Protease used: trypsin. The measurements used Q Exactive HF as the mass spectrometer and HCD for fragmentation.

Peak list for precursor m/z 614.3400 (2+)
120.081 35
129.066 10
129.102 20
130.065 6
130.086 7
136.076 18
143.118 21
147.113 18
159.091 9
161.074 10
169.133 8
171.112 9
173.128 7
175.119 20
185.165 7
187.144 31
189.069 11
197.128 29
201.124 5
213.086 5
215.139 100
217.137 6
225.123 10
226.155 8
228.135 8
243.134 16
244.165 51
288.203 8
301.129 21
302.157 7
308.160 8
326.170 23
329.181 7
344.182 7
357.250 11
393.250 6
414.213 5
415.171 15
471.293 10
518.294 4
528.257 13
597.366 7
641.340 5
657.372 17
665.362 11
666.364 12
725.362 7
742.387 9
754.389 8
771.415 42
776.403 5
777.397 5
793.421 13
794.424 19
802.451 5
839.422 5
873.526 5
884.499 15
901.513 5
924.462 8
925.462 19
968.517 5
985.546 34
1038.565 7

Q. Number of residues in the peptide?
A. 10 amino acid residues.

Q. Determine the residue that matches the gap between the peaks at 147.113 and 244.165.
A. The interval measures 97.052 and matches proline (P), residue mass 97.053.

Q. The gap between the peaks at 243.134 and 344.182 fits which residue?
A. The residue matching the gap of 101.048 is threonine (T), residue mass 101.048.

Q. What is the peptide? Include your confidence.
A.
1) EITLNWNLPK | 0.99

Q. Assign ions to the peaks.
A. 215.139 a2 | 244.165 y2 | 771.415 y6 | 985.546 y8 | 326.170 b3-H2O | 301.129 int(NW) | 129.102 y1-H2O | 147.113 y1 | 657.372 y5 | 243.134 b2 | 884.499 y7 | 415.171 int(NWN) | 528.257 int(LNWN) | 357.250 y3 | 225.123 b2-H2O | 471.293 y4 | 159.091 imm(W) | 226.155 y2-H2O | 228.135 int(LN) | 754.389 y6-NH3 | 329.181 int(TLN) | 130.086 y1-NH3 | 344.182 b3 | 414.213 int(LNW) | 968.517 y8-NH3